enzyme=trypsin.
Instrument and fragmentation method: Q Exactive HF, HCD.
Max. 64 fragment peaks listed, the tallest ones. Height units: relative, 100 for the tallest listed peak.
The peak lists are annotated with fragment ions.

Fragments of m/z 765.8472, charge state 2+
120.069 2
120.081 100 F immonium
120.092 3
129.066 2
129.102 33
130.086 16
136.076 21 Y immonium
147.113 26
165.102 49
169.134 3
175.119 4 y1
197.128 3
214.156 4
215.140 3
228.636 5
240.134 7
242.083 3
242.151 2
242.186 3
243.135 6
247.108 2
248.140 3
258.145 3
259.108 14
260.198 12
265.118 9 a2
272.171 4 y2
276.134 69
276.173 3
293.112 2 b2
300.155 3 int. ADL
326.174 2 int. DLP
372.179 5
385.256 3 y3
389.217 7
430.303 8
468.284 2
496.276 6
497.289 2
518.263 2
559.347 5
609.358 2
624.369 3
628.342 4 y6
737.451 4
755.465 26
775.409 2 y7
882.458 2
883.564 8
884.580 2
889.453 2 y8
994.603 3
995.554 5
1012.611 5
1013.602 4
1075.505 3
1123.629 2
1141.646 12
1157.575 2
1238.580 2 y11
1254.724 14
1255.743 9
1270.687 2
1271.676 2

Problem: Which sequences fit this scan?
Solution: EYYGENFGADLPR
Chance of being right: 99%
Runners-up: none
Probably co-isolated: FQIEEKPVEGLLK/2 at m/z 765.43, with 147.113 y1; 260.198 y2; 276.134 b2; 389.217 b3; 430.303 y4; 518.263 b4; 559.347 y5; 755.465 y7; 883.564 y8; 1141.646 y10; 1254.724 y11